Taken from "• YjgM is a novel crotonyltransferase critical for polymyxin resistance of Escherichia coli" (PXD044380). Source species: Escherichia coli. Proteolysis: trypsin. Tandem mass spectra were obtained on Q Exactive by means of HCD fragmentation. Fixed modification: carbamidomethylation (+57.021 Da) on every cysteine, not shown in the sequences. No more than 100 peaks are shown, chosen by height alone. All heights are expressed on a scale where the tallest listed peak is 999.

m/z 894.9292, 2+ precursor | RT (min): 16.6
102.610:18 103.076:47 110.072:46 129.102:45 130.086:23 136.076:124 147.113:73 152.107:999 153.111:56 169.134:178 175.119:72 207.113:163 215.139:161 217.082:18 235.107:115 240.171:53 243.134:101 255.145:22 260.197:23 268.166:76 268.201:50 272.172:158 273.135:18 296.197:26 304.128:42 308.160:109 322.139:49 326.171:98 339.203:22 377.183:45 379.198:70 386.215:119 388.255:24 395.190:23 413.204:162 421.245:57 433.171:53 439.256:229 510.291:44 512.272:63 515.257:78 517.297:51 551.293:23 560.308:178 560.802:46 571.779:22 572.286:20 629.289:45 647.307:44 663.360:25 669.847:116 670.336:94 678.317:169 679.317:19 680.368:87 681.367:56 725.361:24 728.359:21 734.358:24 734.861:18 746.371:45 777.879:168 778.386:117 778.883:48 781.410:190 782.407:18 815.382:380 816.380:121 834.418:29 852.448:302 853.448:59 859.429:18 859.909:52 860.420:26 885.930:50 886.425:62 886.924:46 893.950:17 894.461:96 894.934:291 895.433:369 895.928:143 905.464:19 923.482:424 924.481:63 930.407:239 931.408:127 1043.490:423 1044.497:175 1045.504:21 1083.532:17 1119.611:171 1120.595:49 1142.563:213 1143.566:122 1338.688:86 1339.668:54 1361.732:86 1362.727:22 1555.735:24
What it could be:
  AYSEK(cr)VIDHYENPR - secure
PTMs: crotonylation on K5 | Error: -2.2 ppm | Explained intensity: 51% | Backbone bonds with an ion: 13 of 13 | Order not fixed by the main ion series: none
Matched peaks:
110.072 imm. H
136.076 imm. Y
175.119 y1
207.113 a2
235.107 b2
255.145 y2-NH3
272.172 y2
304.128 b3-H2O
322.139 b3
386.215 y3
395.190 SEK(cr)-H2O internal
413.204 SEK(cr) internal
433.171 b4-H2O
512.272 SEK(cr)V internal
515.257 y4
571.779 y9 2+
572.286 y9 2+ isotope
629.289 b5-H2O
647.307 b5
669.847 y10 2+
678.317 y5
679.317 y5 isotope
725.361 y11-H2O 2+
728.359 b6-H2O
734.358 y11 2+
734.861 y11 2+ isotope
746.371 b6
777.879 y12 2+
778.386 y12 2+ isotope
778.883 y12 2+ 2nd isotope
815.382 y6
816.380 y6 isotope
859.429 y13 2+
885.930 precursor-H2O 2+
886.425 precursor-NH3 2+
886.924 precursor-NH3 2+ isotope
894.934 precursor 2+
895.433 precursor 2+ isotope
895.928 precursor 2+ 2nd isotope
930.407 y7
931.408 y7 isotope
1043.490 y8
1044.497 y8 isotope
1045.504 y8 2nd isotope
1142.563 y9
1143.566 y9 isotope
1338.688 y10